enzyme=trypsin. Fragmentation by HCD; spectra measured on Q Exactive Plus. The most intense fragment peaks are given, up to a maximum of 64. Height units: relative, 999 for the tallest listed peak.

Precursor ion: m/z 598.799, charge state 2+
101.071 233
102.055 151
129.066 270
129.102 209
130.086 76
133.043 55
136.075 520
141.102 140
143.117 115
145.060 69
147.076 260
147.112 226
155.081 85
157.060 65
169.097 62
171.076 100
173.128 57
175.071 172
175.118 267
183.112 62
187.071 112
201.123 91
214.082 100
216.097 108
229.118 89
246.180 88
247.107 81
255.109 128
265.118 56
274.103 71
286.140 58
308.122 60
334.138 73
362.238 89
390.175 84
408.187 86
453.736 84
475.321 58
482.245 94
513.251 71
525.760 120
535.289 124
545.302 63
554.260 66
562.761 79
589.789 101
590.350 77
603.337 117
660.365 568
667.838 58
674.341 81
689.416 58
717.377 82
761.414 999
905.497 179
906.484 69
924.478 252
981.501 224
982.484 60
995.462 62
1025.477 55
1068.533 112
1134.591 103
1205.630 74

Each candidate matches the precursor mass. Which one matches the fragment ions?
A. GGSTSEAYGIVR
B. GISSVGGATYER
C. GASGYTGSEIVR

C

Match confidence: 0.99
Peak annotations: 101.071 is a2; 102.055 is E immonium; 129.066 is b2; 136.075 is Y immonium; 145.060 is internal-SG; 175.118 is y1; 216.097 is b3; 247.107 is internal-YT-H2O; 255.109 is b4-H2O; 265.118 is internal-YT; 274.103 is internal-GSE; 308.122 is internal-SGY; 453.736 is y8-H2O++; 482.245 is y9-H2O++; 525.760 is y10-H2O++; 589.789 is p-H2O++; 603.337 is y5; 660.365 is y6; 761.414 is y7; 924.478 is y8; 981.501 is y9; 1068.533 is y10